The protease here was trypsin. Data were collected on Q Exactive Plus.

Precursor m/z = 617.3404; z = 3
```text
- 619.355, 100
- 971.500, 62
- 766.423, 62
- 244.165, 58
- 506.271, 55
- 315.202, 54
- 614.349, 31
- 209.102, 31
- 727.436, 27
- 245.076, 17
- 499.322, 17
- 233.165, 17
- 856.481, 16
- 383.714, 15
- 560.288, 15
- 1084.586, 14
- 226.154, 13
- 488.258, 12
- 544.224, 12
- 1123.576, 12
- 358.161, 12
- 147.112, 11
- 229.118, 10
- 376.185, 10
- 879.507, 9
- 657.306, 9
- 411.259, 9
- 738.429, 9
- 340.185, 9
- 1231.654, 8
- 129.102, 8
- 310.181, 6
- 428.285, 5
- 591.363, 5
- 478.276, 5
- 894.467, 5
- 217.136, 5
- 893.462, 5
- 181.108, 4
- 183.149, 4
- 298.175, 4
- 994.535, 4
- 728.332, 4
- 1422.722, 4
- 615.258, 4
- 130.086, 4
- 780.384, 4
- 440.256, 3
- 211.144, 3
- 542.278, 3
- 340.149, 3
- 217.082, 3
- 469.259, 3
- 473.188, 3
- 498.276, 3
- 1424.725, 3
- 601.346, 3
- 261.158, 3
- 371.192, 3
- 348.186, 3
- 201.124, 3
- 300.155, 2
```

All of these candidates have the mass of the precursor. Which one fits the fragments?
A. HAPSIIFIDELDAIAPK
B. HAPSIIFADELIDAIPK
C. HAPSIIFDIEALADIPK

A, namely HAPSIIFIDELDAIAPK. Compare the matched b and y ions: 22 for A, 12 for B and 14 for C.

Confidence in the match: secure
Annotation:
| m/z | ion |
|---|---|
| 147.112 | y1 |
| 244.165 | y2 |
| 315.202 | y3 |
| 428.285 | y4 |
| 499.322 | y5 |
| 614.349 | y6 |
| 727.436 | y7 |
| 856.481 | y8 |
| 971.500 | y9 |
| 1084.586 | y10 |
| 1231.654 | y11 |
| 209.102 | b2 |
| 506.271 | b5 |
| 619.355 | b6 |
| 310.181 | b6 2+ |
| 766.423 | b7 |
| 383.714 | b7 2+ |
| 879.507 | b8 |
| 440.256 | b8 2+ |
| 994.535 | b9 |
| 1123.576 | b10 |
| 1422.722 | b13 |
| 129.102 | y1-H2O |
| 130.086 | y1-NH3 |
| 226.154 | y2-H2O |
| 298.175 | y3-NH3 |
| 411.259 | y4-NH3 |
| 488.258 | b5-H2O |
| 601.346 | b6-H2O |
| 181.108 | a2 |
| 478.276 | a5 |
| 591.363 | a6 |
| 738.429 | a7 |
| 201.124 | SI internal |
| 217.082 | DE-CO internal |
| 229.118 | ID internal |
| 233.165 | IF-CO internal |
| 245.076 | DE internal |
| 261.158 | IF internal |
| 300.155 | LDA internal |
| 340.149 | IDE-H2O internal |
| 358.161 | IDE internal |
| 371.192 | DAIA internal |
| 376.185 | FID internal |
| 473.188 | DELD internal |